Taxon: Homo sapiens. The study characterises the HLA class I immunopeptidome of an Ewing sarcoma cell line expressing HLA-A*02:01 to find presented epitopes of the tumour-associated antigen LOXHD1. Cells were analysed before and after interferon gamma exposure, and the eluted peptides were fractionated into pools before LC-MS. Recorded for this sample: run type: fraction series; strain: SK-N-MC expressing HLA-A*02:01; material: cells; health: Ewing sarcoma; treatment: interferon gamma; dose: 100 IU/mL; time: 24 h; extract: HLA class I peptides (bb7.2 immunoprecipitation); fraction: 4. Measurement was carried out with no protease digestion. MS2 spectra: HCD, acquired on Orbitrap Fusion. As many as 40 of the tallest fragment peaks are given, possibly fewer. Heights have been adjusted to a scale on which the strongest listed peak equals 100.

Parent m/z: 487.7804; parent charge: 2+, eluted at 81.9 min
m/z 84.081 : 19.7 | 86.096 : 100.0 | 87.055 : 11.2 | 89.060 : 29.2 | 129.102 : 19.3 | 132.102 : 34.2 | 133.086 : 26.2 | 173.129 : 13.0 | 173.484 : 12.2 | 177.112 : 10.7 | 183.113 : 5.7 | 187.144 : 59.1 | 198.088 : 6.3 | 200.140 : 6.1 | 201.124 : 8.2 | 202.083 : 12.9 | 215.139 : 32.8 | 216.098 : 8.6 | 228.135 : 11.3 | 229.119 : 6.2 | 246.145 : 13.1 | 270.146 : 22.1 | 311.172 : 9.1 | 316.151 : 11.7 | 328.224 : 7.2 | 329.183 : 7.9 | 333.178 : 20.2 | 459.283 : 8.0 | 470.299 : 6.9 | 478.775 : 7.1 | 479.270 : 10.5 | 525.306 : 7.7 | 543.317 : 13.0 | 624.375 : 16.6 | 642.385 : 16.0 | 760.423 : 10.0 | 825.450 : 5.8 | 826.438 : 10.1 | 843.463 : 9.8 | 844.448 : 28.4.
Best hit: TLLNTVSNL 99%
Modifications: none
Monoisotopic mass: 973.5444 Da
Error: +1.9 ppm
Cleavages seen: 6 of 8
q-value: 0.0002
Ions assigned:
immonium L/I: 86.096
immonium N: 87.055
y1: 132.102
internal TV-CO: 173.129
internal TV-H2O: 183.113
a2: 187.144
internal NT-H2O: 198.088
internal TV: 201.124
internal SN: 202.083
b2: 215.139
internal NT: 216.098
y2-H2O: 228.135
y2-NH3: 229.119
y2: 246.145
internal LNT-H2O: 311.172
y3-NH3: 316.151
b3: 328.224
internal LNT: 329.183
y3: 333.178
p-H2O++: 478.775
p-NH3++: 479.270
b5-H2O: 525.306
b5: 543.317
b6-H2O: 624.375
b6: 642.385
y7: 760.423
b8-H2O: 825.450
b8-NH3: 826.438
b8: 843.463